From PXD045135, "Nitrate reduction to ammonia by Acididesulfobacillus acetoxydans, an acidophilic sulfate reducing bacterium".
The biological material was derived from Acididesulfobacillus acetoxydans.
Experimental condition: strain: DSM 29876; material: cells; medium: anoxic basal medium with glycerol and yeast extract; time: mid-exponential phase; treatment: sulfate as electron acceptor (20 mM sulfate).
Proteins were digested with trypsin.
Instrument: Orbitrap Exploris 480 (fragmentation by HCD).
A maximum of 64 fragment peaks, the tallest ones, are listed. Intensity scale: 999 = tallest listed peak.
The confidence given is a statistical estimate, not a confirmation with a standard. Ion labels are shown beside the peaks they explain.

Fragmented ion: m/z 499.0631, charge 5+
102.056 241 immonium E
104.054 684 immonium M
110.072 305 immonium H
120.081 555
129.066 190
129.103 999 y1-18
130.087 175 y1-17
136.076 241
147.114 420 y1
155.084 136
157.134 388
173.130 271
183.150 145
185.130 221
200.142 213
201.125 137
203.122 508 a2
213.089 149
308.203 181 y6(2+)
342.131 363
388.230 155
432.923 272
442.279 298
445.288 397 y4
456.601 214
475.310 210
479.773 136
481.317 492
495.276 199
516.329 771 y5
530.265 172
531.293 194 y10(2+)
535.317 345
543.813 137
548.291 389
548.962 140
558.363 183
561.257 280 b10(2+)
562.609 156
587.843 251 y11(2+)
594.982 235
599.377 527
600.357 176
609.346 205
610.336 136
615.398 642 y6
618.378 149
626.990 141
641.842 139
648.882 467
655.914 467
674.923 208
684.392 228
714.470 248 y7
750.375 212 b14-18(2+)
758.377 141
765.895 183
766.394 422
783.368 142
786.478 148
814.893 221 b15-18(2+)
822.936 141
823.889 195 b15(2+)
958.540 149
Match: MVNIAM[+15.9949]HGHNPVLSEMVVAAARK
Posterior probability: 55%
Close rivals: M[+15.9949]VNIAMHGHNPVLSEMVVAAARK (prob. 35%)
From protein: Carbon monoxide dehydrogenase (DEACI_1305, A0A8S0WZ83)
Protein positions: 274-296
Observed mass: 2490.279 Da